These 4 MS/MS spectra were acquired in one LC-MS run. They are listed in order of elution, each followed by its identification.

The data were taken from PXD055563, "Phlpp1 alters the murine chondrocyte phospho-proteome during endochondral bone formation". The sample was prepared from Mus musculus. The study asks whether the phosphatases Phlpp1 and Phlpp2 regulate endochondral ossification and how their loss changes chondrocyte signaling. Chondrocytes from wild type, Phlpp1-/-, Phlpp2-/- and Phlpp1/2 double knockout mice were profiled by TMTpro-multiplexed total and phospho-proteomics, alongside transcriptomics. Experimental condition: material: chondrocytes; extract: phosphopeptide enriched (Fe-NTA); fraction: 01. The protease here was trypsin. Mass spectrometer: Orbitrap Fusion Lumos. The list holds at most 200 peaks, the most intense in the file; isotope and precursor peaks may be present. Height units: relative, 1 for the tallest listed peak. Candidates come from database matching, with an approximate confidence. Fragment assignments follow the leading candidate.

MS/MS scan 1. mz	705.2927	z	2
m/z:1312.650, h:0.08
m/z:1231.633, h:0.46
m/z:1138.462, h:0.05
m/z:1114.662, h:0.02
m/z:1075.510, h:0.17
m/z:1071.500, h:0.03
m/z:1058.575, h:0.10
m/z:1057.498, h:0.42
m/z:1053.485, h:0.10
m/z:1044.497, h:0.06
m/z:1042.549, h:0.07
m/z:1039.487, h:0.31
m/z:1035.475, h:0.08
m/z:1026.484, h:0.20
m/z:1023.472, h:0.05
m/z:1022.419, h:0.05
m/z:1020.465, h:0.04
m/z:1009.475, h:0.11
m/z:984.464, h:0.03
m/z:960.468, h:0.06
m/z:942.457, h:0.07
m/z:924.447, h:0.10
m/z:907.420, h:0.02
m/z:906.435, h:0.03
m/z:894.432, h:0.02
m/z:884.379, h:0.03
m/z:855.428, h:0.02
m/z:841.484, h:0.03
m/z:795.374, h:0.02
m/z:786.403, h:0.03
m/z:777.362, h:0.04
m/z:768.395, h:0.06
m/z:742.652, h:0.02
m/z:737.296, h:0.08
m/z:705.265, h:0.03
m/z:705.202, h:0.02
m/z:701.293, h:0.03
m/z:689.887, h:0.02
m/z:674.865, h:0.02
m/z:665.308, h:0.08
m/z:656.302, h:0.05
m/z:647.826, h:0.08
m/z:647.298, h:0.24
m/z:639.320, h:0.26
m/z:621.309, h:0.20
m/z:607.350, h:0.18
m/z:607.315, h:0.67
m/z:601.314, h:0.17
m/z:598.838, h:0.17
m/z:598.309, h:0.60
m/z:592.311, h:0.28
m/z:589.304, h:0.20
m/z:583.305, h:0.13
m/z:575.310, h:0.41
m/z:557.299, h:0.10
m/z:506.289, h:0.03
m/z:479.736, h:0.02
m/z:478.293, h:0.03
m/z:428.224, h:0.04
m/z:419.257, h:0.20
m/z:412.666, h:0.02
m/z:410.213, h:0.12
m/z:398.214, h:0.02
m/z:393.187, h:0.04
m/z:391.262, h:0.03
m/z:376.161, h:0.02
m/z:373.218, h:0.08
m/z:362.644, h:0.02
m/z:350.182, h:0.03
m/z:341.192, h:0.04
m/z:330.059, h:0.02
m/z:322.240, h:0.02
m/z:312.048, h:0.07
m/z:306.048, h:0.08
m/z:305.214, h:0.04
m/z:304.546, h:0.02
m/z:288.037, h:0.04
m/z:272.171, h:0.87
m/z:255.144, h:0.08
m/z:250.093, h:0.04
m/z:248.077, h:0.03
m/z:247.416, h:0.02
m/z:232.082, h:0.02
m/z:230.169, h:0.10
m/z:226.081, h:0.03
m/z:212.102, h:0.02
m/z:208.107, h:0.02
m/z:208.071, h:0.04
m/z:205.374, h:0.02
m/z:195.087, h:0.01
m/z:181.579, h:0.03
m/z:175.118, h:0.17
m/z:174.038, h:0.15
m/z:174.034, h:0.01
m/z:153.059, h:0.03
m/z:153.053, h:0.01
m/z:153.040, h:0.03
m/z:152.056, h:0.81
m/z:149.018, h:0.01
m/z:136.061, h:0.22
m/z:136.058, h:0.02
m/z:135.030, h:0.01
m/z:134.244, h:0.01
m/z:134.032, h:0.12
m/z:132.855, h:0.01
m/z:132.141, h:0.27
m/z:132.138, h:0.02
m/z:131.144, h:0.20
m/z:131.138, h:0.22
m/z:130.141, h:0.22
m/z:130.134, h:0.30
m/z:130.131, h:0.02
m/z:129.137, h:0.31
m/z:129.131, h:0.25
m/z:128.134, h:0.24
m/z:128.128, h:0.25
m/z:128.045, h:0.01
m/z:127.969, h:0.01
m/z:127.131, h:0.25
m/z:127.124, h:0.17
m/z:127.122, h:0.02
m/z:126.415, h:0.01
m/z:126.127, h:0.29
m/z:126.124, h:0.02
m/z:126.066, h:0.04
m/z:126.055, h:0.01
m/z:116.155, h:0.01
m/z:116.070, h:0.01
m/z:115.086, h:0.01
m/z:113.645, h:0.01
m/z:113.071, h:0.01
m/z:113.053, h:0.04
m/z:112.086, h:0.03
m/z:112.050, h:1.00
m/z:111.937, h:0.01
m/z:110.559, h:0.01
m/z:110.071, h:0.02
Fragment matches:
175.118  y1+
272.171  y2+
737.296  y6+
419.257  b1+
506.289  b2+
884.379  b5+
255.144  y2-NH3+
341.192  y3-H3PO4+
428.224  y4-H3PO4+
639.320  y6-H3PO4+
575.310  b3-H3PO4+
786.403  b5-H3PO4+
391.262  a1+
478.293  a2+
656.302  precursor-H3PO4++
112.086  immonium R-NH3
305.214  intact tag
126.124  tag reporter
126.127  tag reporter
127.122  tag reporter
127.124  tag reporter
127.131  tag reporter
128.128  tag reporter
128.134  tag reporter
129.131  tag reporter
129.137  tag reporter
130.131  tag reporter
130.134  tag reporter
130.141  tag reporter
131.138  tag reporter
131.144  tag reporter
132.138  tag reporter
132.141  tag reporter
Possible identities: {"(+304.21)-NSS(+79.97)PNSS(+79.97)PR": 0.98}

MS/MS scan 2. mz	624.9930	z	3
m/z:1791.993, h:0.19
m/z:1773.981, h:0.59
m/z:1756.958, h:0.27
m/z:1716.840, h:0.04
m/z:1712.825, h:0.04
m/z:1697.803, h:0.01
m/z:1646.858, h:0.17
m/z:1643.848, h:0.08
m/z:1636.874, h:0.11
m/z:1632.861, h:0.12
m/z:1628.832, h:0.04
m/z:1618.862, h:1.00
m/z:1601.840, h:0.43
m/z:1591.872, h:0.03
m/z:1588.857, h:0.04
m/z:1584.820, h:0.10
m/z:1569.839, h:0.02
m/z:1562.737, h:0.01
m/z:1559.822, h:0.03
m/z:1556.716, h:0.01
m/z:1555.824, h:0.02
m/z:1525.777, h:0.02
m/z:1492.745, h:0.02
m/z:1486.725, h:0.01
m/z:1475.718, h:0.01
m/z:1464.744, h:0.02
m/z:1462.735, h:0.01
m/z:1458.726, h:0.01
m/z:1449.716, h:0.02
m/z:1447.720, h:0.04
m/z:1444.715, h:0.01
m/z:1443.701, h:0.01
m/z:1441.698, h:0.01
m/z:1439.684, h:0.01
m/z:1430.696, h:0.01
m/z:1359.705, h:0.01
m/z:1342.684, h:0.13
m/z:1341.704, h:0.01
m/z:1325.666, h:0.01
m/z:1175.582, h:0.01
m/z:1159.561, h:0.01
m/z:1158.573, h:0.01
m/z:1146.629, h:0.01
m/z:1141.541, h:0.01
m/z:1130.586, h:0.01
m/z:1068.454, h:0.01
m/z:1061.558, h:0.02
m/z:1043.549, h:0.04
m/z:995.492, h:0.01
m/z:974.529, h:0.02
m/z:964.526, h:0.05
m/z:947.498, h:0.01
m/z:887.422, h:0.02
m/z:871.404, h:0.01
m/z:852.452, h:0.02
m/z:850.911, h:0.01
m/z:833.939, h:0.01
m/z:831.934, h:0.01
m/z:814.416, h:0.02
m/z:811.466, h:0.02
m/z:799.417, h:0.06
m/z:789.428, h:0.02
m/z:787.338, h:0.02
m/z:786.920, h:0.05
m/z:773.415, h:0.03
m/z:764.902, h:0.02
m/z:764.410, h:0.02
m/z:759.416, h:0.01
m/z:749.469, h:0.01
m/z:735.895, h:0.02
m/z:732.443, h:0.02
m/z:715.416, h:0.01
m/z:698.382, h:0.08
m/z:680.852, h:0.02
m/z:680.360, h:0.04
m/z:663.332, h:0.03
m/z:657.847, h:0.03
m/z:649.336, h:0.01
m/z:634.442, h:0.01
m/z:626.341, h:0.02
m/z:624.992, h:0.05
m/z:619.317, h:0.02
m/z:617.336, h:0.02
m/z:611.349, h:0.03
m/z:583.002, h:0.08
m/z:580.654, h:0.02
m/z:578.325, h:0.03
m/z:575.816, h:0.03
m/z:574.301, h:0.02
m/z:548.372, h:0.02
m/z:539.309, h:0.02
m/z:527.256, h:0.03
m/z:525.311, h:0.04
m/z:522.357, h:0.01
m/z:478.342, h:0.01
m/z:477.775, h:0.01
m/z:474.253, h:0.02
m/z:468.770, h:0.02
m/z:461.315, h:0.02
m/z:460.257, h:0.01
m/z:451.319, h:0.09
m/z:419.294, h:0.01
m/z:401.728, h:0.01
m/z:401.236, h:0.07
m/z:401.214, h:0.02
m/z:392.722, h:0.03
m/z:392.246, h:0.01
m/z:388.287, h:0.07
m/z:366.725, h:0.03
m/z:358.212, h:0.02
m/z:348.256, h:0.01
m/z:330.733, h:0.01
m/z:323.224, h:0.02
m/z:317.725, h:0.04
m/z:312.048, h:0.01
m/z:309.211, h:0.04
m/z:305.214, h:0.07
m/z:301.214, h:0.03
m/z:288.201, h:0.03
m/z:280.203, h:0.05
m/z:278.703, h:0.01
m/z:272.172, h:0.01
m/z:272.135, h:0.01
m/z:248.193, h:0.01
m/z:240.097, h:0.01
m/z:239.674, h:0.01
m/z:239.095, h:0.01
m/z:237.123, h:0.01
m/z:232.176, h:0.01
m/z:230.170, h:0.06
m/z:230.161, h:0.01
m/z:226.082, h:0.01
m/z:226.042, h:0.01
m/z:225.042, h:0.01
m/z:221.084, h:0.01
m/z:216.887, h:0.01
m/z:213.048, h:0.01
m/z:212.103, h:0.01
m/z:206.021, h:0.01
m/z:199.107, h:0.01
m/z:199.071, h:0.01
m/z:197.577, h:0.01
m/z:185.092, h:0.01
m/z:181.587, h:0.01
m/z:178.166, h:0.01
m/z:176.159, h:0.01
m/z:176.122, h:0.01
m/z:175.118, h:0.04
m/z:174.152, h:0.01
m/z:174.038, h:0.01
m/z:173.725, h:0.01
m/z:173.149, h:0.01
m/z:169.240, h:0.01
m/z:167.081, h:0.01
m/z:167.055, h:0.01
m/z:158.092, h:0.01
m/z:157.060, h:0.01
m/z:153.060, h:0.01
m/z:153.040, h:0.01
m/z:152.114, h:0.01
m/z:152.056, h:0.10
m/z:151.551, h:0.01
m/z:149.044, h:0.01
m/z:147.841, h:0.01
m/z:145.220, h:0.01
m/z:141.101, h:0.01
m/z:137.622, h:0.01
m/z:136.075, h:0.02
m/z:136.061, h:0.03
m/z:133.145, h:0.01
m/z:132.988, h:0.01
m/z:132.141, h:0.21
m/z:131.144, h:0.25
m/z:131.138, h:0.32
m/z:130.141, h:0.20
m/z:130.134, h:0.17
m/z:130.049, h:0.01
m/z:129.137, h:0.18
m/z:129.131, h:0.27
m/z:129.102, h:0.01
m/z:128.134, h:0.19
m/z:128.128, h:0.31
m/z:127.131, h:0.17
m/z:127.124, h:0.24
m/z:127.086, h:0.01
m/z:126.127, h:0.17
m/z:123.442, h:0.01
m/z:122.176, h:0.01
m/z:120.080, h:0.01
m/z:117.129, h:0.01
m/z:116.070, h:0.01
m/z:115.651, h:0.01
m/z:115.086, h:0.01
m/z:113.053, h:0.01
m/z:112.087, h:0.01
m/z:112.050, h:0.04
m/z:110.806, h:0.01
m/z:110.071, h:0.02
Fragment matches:
451.319  y1+
611.349  y2+
698.382  y3+
811.466  y4+
974.529  y5+
461.315  b1+
309.211  b2++
732.443  b3+
366.725  b3++
1175.582  b6+
1043.549  y6-H3PO4+
657.847  y8-H3PO4++
715.416  b3-NH3+
358.212  b3-NH3++
401.236  b4-H3PO4++
964.526  b5-H3PO4+
539.309  b6-H3PO4++
619.317  precursor-NH3+++
624.992  precursor+++
112.087  immonium R-NH3
136.075  immonium Y
305.214  intact tag
126.127  tag reporter
127.124  tag reporter
127.131  tag reporter
128.128  tag reporter
128.134  tag reporter
129.131  tag reporter
129.137  tag reporter
130.134  tag reporter
130.141  tag reporter
131.138  tag reporter
131.144  tag reporter
132.141  tag reporter
133.145  tag reporter
Possible identities: {"(+304.21)-RRDS(+79.97)YLSC(+57.02)K(+304.21)": 0.90}

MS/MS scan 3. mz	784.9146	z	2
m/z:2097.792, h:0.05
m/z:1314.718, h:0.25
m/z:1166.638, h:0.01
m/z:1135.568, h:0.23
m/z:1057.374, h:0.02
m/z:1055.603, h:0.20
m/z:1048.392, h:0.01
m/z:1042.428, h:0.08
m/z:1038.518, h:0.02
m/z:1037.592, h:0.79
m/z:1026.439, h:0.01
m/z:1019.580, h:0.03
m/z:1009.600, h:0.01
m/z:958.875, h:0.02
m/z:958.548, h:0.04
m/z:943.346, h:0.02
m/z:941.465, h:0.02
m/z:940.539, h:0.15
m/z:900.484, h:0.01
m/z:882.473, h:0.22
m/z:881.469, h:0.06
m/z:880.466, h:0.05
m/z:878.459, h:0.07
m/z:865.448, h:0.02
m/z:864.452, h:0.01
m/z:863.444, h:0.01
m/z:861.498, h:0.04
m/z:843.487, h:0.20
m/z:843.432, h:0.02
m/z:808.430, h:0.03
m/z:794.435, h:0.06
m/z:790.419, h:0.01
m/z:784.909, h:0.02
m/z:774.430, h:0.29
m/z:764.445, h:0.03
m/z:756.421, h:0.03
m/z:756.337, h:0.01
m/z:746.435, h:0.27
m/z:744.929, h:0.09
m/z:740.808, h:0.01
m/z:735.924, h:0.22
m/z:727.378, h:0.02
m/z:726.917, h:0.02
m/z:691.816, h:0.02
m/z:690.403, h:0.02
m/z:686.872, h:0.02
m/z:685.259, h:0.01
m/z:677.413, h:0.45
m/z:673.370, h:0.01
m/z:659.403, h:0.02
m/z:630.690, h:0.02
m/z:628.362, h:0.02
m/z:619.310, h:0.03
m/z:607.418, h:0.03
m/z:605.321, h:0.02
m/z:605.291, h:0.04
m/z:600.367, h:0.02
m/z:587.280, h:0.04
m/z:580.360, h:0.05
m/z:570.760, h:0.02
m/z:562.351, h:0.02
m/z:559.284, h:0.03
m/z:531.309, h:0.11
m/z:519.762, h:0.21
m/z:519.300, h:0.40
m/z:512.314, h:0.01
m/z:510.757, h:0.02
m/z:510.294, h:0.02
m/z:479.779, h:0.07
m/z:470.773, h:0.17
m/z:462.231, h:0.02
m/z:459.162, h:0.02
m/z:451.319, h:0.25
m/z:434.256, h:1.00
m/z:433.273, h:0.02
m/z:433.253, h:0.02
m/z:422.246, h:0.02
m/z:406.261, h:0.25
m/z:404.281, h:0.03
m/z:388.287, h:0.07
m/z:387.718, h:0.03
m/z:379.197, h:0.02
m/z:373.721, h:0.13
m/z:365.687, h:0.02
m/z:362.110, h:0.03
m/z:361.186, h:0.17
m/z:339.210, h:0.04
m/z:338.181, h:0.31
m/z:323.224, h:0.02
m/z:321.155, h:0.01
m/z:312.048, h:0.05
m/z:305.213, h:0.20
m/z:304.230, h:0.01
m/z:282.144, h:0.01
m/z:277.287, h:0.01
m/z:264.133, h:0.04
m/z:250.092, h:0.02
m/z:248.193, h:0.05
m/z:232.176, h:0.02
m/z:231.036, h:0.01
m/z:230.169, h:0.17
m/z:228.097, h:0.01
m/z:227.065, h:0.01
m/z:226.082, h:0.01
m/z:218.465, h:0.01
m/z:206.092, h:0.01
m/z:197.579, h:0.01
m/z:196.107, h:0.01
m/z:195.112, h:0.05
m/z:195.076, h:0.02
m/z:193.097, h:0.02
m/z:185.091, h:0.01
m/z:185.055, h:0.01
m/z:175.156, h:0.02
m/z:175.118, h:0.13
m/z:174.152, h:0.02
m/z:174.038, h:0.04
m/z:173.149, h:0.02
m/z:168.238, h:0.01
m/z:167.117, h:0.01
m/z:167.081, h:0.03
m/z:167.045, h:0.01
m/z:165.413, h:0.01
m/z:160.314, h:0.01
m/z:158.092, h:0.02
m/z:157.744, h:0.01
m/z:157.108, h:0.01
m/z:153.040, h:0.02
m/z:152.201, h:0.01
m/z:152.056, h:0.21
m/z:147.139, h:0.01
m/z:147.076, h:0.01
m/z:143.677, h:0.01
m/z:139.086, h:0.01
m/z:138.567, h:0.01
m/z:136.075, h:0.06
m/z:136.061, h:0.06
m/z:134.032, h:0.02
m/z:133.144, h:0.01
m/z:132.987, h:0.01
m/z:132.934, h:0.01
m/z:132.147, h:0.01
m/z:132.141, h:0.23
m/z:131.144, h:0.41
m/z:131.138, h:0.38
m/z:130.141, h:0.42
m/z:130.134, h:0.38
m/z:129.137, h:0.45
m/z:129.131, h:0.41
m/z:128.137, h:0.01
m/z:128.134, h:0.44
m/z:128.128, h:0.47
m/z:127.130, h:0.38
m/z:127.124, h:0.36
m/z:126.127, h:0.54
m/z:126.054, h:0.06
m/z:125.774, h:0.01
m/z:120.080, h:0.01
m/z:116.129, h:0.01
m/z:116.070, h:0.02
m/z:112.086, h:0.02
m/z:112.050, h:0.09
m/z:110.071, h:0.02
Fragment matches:
451.319  y1+
580.360  y2+
677.413  y3+
941.465  y5+
1038.518  y6+
519.762  y6++
1135.568  y7+
434.256  b1+
531.309  b2+
628.362  b3+
562.351  y2-H2O+
659.403  y3-H2O+
746.435  y4-H3PO4+
373.721  y4-H3PO4++
843.487  y5-H3PO4+
422.246  y5-H3PO4++
462.231  y5-H2O++
940.539  y6-H3PO4+
470.773  y6-H3PO4++
510.757  y6-H2O++
1037.592  y7-H3PO4+
519.300  y7-H3PO4++
559.284  y7-H2O++
794.435  b5-H3PO4+
406.261  a1+
600.367  a3+
735.924  precursor-H3PO4++
784.909  precursor++
167.117  PP-CO internal
195.112  PP internal
362.110  PPS(+79.97) internal
459.162  PPPS(+79.97) internal
685.259  PPPS(+79.97)PE internal
305.213  intact tag
126.127  tag reporter
127.124  tag reporter
127.130  tag reporter
128.128  tag reporter
128.134  tag reporter
128.137  tag reporter
129.131  tag reporter
129.137  tag reporter
130.134  tag reporter
130.141  tag reporter
131.138  tag reporter
131.144  tag reporter
132.141  tag reporter
132.147  tag reporter
133.144  tag reporter
Possible identities: {"(+304.21)-EPPPS(+79.97)PEK(+304.21)": 0.99}

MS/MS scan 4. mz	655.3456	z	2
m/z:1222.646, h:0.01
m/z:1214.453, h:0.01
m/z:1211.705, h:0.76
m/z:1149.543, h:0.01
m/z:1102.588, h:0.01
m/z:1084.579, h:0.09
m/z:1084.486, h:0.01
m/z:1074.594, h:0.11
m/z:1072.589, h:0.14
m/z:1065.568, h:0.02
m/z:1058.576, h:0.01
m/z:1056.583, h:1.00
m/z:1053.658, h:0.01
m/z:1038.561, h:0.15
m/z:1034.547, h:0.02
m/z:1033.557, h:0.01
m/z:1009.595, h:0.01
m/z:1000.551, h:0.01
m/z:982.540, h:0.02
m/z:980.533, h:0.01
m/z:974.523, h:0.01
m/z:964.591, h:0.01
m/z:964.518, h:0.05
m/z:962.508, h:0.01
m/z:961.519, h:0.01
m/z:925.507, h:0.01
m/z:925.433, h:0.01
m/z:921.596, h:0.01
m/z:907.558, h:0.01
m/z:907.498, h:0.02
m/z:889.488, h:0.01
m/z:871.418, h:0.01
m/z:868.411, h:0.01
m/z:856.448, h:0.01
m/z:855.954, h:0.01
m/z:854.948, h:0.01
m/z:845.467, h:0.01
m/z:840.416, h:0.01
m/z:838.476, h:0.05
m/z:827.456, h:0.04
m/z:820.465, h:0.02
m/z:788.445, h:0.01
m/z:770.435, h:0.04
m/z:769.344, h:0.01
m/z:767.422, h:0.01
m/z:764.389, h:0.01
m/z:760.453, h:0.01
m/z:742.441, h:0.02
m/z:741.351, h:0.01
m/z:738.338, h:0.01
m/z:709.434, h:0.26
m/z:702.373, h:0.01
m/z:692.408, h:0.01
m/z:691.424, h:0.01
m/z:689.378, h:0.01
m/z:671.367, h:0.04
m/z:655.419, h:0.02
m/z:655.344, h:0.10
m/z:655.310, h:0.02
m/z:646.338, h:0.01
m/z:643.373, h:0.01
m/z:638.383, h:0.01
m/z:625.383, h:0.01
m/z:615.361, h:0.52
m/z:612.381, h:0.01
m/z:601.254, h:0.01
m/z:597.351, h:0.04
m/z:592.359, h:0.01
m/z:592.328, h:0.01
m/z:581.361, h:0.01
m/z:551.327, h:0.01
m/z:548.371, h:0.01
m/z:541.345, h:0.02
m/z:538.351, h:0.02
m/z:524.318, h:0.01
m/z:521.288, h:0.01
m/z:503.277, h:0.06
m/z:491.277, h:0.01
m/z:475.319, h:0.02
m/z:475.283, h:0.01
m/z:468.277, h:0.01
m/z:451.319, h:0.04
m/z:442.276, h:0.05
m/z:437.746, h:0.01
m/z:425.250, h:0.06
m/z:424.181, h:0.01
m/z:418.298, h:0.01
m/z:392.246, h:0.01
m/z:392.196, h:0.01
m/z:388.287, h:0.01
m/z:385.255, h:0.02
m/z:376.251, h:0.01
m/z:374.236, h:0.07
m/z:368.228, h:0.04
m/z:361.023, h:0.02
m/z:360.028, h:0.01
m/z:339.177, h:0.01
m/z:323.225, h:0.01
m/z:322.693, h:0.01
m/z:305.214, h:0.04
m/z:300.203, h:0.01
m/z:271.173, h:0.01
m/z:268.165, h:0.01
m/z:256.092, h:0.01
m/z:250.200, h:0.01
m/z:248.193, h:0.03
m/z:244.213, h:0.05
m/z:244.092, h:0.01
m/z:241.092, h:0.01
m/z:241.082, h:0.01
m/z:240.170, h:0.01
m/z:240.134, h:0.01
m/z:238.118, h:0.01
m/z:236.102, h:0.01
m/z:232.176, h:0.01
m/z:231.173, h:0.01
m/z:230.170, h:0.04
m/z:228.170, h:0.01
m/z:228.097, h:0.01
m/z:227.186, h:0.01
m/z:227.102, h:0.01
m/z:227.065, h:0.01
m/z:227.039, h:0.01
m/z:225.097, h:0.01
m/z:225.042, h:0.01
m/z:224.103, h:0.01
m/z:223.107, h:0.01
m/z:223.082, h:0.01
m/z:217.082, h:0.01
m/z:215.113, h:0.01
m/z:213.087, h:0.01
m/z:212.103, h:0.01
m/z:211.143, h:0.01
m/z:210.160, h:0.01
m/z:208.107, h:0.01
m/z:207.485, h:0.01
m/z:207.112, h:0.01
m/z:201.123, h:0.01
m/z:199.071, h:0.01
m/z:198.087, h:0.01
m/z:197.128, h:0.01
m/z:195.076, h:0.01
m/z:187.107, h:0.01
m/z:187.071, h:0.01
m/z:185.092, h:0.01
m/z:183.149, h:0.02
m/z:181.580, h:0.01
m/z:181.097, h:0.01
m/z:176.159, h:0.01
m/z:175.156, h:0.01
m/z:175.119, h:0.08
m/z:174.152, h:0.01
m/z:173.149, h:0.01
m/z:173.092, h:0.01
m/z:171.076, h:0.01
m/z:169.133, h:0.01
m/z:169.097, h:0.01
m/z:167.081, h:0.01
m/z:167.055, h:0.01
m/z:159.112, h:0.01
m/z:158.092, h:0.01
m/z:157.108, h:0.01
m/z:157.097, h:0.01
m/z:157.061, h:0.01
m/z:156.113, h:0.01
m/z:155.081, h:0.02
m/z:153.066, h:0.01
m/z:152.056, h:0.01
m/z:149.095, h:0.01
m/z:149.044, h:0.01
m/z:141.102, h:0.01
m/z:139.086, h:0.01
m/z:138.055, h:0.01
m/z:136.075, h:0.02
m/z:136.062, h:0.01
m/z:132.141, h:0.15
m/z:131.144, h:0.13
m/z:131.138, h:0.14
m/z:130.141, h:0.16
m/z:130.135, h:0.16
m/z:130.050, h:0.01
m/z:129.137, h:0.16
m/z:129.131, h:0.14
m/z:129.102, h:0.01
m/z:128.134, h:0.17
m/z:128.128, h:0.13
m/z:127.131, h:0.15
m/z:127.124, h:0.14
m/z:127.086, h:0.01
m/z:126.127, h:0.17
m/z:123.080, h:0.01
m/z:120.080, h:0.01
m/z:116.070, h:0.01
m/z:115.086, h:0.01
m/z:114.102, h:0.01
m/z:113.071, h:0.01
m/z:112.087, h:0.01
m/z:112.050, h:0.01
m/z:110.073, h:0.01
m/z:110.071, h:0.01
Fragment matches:
175.119  y1+
385.255  y3+
442.276  y4+
541.345  y5+
271.173  y5++
612.381  y6+
709.434  y7+
838.476  y8+
601.254  b2+
769.344  b4+
868.411  b5+
925.433  b6+
157.108  y1-H2O+
158.092  y1-NH3+
368.228  y3-NH3+
425.250  y4-NH3+
524.318  y5-NH3+
692.408  y7-NH3+
820.465  y8-H2O+
503.277  b2-H3PO4+
671.367  b4-H3PO4+
770.435  b5-H3PO4+
827.456  b6-H3PO4+
741.351  a4+
840.416  a5+
646.338  precursor-H2O++
655.344  precursor++
112.087  immonium R-NH3
305.214  intact tag
126.127  tag reporter
127.124  tag reporter
127.131  tag reporter
128.128  tag reporter
128.134  tag reporter
129.131  tag reporter
129.137  tag reporter
130.135  tag reporter
130.141  tag reporter
131.138  tag reporter
131.144  tag reporter
132.141  tag reporter
Possible identities: {"(+304.21)-S(+79.97)EPAVGPLR": 0.99}